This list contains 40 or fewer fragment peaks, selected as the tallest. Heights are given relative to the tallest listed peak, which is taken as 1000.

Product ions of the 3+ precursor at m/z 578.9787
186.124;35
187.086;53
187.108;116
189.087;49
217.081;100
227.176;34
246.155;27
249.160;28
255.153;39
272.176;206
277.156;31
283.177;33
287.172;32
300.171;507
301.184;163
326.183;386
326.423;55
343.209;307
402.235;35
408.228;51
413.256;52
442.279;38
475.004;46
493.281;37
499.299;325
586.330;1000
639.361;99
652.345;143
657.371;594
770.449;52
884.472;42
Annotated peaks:
- y2 +AR, 246.16
- y3 +P, 343.21
- y4 +V, 442.28
- y5 +G, 499.30
- y6 +S, 586.33
- y7 +A, 657.37
- y8 +L, 770.45
- b2 +LW, 300.17
- b3 +I, 413.26
- y3-NH3, 326.18
- y7-H2O, 639.36
- a2, 272.18
- int. ST, 189.09
- int. IY-CO, 249.16
- int. IY, 277.16
Leading candidate: LWIYSTSNLASGVPAR
Estimated confidence: very strong
Formula: C79H123N21O23
Calculated mass: 1733.9101 Da
Precursor mass error: +2.4 ppm
Share of listed intensity explained: 79%
Bond coverage: 9 of 15
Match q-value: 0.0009
Measured neutral mass: 1733.914 Da
Residues the ladder does not order: L1-W2, Y4-N8, A15-R16

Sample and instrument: Protein cleavage by trypsin. The fragmentation method was HCD, and the measurements were made on Q Exactive.